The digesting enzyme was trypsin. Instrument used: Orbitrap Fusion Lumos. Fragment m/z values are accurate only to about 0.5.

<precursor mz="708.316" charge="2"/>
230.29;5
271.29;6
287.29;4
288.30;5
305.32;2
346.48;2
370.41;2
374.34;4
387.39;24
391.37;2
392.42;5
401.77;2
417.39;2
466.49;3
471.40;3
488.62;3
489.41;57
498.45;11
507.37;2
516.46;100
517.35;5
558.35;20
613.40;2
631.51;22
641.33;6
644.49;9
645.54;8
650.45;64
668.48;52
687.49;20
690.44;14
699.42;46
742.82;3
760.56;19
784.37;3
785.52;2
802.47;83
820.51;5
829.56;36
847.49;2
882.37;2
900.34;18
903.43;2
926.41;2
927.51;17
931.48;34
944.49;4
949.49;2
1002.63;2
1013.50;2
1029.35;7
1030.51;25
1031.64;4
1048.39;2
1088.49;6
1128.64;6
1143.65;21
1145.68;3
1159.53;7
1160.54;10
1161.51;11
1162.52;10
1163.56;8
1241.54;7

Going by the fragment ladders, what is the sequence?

A neutral mass of 1414.617 Da follows from the precursor at m/z 708.316 with charge 2+.

The y ladder begins at 19.018 (water plus a proton) and is read from the C-terminus:
y2 288.30: +269.28 = a gap, perhaps L/I + R
y3 387.39: +99.09 = V
y4 516.46: +129.07 = E
y5 631.51: +115.05 = D
y6 760.56: +129.05 = E
y? 927.51: +166.95 = a stretch that the mass alone does not identify
Remainder from the last y ion to MH+: 488.11 = a gap, perhaps C(+57.02) + V, or M + Q, after taking off the terminal +229.16

b series (read from the N-terminus; start 1.007, a proton):
b1 287.29: +286.28 = G with the terminal +229.16
b2 374.34: +87.05 = S
b3 489.41: +115.07 = D
b? 900.34: +410.93 = a stretch that the mass alone does not identify
b? 1029.35: +129.01 = E
b? 1128.64: +99.29 = V
b? 1241.54: +112.90 = L/I
How far from the last b ion to MH+ minus water? 156.07 = R

That gives (tmt)-GSD[gap 166.95]EDEVLR; these steps do not settle the rest. Mass does not tell L from I, so L stands for either.

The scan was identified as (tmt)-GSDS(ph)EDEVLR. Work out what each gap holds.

- S(ph): calculated 166.998, observed 166.95
The peptide's calculated mass is 1414.618 Da.

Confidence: very strong, 99%
Annotation:
m/z 288.30: y2 +LR
m/z 387.39: y3 +V
m/z 516.46: y4 +E
m/z 631.51: y5 +D
m/z 760.56: y6 +E
m/z 927.51: y7 +S(ph)
m/z 287.29: b1 +(tmt)-G
m/z 374.34: b2 +S
m/z 489.41: b3 +D
m/z 900.34: b6 +S(ph)ED
m/z 1029.35: b7 +E
m/z 1128.64: b8 +V
m/z 1241.54: b9 +L
m/z 271.29: y2-17
m/z 370.41: y3-17
m/z 498.45: y4-18
m/z 613.40: y5-18
m/z 829.56: y7-98
m/z 944.49: y8-98
m/z 1031.64: y9-98
m/z 471.40: b3-18
m/z 558.35: b4-98
m/z 687.49: b5-98
m/z 802.47: b6-98
m/z 882.37: b6-18
m/z 931.48: b7-98
m/z 1030.51: b8-98
m/z 1143.65: b9-98
m/z 699.42: prec-18^2
m/z 517.35: y4 M+1